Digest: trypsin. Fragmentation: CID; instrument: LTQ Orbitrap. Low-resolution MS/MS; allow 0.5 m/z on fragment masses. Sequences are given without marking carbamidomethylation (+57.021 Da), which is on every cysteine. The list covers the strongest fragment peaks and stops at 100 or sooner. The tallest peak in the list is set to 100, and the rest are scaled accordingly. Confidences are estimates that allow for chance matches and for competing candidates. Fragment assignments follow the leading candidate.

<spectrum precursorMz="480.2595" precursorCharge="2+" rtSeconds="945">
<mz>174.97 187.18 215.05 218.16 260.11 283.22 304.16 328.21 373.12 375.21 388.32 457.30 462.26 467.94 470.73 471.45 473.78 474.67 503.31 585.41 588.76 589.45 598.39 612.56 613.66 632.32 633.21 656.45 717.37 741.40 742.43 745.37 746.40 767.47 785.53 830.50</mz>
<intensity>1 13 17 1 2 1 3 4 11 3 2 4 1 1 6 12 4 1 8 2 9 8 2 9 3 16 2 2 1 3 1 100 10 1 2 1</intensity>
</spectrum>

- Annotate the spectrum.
  304.16,y2
375.21,y3
503.31,y4
632.32,y5
745.37,y6
373.12,y6(2+)
215.05,b2
328.21,b3
457.30,b4
656.45,b6
187.18,a2
471.45,precursor-18(2+)
633.21,y5 M+1
746.40,y6 M+1

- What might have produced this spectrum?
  {"TILEQAER": "99%"}

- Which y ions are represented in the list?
  y2, y3, y4, y5 and y6.

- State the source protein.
  Myosin heavy chain isoform C (MYH, G4V4Y8), residues 1690 to 1697 (other genes whose proteins hold it: 1).

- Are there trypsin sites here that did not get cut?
  Count: 0.